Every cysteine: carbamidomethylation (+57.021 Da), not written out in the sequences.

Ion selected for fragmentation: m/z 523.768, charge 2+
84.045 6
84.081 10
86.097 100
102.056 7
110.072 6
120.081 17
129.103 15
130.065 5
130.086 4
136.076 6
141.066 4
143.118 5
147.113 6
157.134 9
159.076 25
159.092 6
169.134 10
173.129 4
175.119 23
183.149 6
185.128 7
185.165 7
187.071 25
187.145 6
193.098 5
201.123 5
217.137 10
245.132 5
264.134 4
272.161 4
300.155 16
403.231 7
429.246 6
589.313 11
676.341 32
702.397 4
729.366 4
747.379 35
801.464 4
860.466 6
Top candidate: DALASWVER
P(correct): 0.99
Modified residues: none; Formula: C46H71N13O15; Calculated monoisotopic mass: 1045.5193 Da; Explained intensity: 68%; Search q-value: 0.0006; Organism: Streptomyces peucetius; Order not shown by the fragments: D1-A2, V7-E8
Peaks accounted for:
| m/z | ion |
|---|---|
| 84.05 | Imm-E-H2O |
| 86.10 | Imm-L/I |
| 102.06 | Imm-E |
| 157.13 | int. AL-CO |
| 159.08 | a2 |
| 159.09 | Imm-W |
| 175.12 | y1 |
| 185.13 | int. AL |
| 187.07 | b2 |
| 272.16 | a3 |
| 300.16 | b3 |
| 403.23 | y3 |
| 589.31 | y4 |
| 676.34 | y5 |
| 729.37 | y6-H2O |
| 747.38 | y6 |
| 860.47 | y7 |

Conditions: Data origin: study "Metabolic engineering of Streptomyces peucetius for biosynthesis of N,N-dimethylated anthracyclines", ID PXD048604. Sample from Streptomyces peucetius subsp. caesius. Digestion of the proteins employed trypsin. For these measurements the instrument was Q Exactive HF and fragmentation was done by HCD.